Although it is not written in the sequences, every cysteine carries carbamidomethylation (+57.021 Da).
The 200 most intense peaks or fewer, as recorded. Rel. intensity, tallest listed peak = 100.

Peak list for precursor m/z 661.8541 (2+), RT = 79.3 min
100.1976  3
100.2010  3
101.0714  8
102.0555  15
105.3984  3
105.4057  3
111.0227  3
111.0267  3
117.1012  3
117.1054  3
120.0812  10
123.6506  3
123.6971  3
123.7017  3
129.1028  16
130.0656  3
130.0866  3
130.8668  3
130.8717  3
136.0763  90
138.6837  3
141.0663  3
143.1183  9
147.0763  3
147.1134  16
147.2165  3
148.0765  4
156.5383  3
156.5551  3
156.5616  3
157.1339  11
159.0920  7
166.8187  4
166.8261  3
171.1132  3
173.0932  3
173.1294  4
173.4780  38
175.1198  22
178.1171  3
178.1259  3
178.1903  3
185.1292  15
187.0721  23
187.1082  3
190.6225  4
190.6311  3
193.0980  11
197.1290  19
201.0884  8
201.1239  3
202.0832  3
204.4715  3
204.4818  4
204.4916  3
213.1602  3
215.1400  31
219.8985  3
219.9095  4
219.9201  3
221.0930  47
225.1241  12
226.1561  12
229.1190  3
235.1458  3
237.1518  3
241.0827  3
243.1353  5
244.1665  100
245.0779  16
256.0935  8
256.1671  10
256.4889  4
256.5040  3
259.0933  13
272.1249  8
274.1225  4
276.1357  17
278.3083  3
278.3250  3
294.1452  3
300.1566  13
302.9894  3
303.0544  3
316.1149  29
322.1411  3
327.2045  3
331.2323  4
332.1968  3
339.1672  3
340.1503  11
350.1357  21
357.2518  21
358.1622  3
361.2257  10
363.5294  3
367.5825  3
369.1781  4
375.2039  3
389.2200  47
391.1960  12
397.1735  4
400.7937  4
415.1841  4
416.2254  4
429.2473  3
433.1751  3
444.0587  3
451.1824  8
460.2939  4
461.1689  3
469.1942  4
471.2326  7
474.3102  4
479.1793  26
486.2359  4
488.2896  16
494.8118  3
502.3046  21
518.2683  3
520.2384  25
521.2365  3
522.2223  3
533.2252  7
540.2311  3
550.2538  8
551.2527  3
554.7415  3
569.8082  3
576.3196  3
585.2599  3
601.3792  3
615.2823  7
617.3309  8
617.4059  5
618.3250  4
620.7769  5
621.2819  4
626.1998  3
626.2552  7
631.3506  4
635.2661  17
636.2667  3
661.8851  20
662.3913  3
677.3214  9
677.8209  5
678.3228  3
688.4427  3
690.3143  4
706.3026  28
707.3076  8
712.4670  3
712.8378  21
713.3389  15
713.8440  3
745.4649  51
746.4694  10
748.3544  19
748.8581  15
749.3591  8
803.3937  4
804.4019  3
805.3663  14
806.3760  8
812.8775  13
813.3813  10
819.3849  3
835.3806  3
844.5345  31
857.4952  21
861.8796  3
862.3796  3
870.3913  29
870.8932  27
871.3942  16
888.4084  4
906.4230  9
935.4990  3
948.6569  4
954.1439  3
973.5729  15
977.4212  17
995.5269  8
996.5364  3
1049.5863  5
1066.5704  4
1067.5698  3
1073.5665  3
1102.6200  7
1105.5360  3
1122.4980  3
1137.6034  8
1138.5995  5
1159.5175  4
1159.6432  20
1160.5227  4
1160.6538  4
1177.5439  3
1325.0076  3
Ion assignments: y1 +K 147.11 | y2 +P 244.17 | y3 +I 357.25 | y5 +FI 617.41 | y6 +A 688.44 | y7 +G 745.46 | y8 +V 844.53 | y9 +E 973.57 | y10 +E 1102.62 | y11 +G 1159.64 | b2 +YG 221.09 | b3 +E 350.14 | b4 +E 479.18 | b6 +VG 635.27 | b7 +A 706.30 | y1-H2O 129.10 | y1-NH3 130.09 | y2-H2O 226.16 | b4-H2O 461.17 | a2 193.10 | a3 322.14 | a4 451.18 | internal-GAF 276.14 | internal-GEE 316.11 | internal-AFI 332.20 | internal-EEV-H2O 340.15 | internal-EEV 358.16 | internal-VGAF 375.20 | internal-GAFI 389.22 | internal-GEEV 415.18 | imm E 102.06 | imm F 120.08 | imm Y 136.08 | b6 M+1 636.27 | b7 M+1 707.31 | y7 M+1 746.47 | y11 M+1 1160.65
Match: YGEEVGAFIIPK
Probability correct: 0.99
Next best: n/a
Monoisotopic mass: 1321.6918 Da
Precursor mass error: +1.4 ppm
Matched intensity: 40%
Backbone bonds with an ion: 10 of 11
Protein: AMP-binding enzyme family protein (DVU_3065, Q726P1)
Residues: 480-491
Protein's organism: Nitratidesulfovibrio vulgaris
Measured neutral mass: 1321.694 Da
Stretches of unproven order: F8-I9

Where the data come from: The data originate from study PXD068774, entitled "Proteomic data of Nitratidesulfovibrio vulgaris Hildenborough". Sample species: Nitratidesulfovibrio vulgaris str. Hildenborough. The sample: strain: Hildenborough DSM 644; material: whole cell pellet; treatment: no sulfamethoxazole; dose: 0 µM; medium: hydrogen, acetate, sulfate; time: day 31, late stationary phase; extract: tryptic digest of crude extract. Proteolysis: trypsin. Recorded with HCD fragmentation (instrument: Orbitrap Fusion).